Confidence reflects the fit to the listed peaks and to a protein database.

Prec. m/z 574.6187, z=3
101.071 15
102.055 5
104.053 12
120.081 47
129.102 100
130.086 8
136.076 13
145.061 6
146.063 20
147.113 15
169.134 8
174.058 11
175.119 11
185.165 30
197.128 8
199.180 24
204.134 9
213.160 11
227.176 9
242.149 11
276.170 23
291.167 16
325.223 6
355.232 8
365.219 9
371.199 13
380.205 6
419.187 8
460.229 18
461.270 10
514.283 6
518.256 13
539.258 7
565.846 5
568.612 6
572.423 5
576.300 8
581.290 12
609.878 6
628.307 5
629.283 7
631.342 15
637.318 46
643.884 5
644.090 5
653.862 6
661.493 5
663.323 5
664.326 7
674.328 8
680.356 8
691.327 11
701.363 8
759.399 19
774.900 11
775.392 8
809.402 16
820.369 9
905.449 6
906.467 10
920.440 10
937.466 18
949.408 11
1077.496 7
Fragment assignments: 102.055 E immonium, 104.053 M immonium, 120.081 F immonium, 129.102 y1-H2O, 130.086 y1-NH3, 146.063 a1, 147.113 y1, 174.058 b1, 204.134 y2, 291.167 y3, 325.223 internal KPV, 461.270 y5, 539.258 y10(2+), 568.612 p-H2O(3+), 576.300 y6, 637.318 y12(2+), 691.327 y7, 701.363 y13(2+), 774.900 y14(2+), 820.369 y8, 949.408 y9, 1077.496 y10
First choice: [Acetyl]-MFKPVKEEDDGLSGK (prob. 99%)
Formula: C75H120N18O26S
Intensity explained: 47%
Taxon: Homo sapiens
Order taken from the database: P4-V5, G11-L12

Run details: Species of origin: Homo sapiens. Peptides were fragmented with HCD.